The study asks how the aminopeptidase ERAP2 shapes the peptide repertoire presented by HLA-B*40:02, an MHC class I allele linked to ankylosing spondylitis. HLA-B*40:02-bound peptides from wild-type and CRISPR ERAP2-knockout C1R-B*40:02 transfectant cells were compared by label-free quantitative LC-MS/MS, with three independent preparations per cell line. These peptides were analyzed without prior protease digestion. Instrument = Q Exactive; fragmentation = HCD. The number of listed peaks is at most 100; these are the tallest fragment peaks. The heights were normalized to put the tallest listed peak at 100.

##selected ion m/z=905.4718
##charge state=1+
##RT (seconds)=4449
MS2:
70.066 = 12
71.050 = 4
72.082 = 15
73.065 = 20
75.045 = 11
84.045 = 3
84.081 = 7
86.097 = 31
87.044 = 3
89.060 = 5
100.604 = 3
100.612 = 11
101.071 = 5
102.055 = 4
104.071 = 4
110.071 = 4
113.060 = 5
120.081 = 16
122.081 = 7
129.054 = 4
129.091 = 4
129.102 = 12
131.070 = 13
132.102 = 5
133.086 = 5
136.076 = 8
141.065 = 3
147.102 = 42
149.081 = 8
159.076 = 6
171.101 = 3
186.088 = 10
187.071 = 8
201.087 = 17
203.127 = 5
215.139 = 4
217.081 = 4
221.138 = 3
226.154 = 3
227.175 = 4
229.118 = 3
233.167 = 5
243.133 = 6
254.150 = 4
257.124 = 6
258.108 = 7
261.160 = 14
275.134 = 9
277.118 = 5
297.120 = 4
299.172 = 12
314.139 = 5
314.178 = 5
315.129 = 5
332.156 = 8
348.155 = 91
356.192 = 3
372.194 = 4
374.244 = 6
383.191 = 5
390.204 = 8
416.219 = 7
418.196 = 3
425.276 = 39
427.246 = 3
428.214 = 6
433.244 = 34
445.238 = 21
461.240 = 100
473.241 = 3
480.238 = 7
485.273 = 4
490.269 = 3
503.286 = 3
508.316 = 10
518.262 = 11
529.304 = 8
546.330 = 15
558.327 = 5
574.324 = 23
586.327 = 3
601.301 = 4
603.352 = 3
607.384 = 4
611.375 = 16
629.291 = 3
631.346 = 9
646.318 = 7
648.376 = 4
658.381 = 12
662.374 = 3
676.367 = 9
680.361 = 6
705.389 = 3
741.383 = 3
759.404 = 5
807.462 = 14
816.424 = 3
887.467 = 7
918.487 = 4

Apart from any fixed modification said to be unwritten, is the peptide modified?
No, none to report.

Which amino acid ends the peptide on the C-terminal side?
Alanine (A).

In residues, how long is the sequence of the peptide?
9 residues long.

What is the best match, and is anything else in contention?
  AEFLIGQGA: confident

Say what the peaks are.
imm(E-H2O) (84.045); imm(L/I) (86.097); imm(Q) (101.071); imm(E) (102.055); imm(F) (120.081); b2 (201.087); y3-H2O (257.124); y3 (275.134); internal-IGQ (299.172); y4-NH3 (315.129); y4 (332.156); b3 (348.155); internal-IGQG (356.192); internal-EFL-H2O (372.194); internal-FLI (374.244); internal-EFL (390.204); y5-NH3 (428.214); a4 (433.244); y5 (445.238); b4 (461.240); internal-EFLI (503.286); a5 (546.330); y6 (558.327); b5 (574.324); a6 (603.352); b6 (631.346); y7 (705.389); b7 (759.404); b8 (816.424); precursor-H2O (887.467)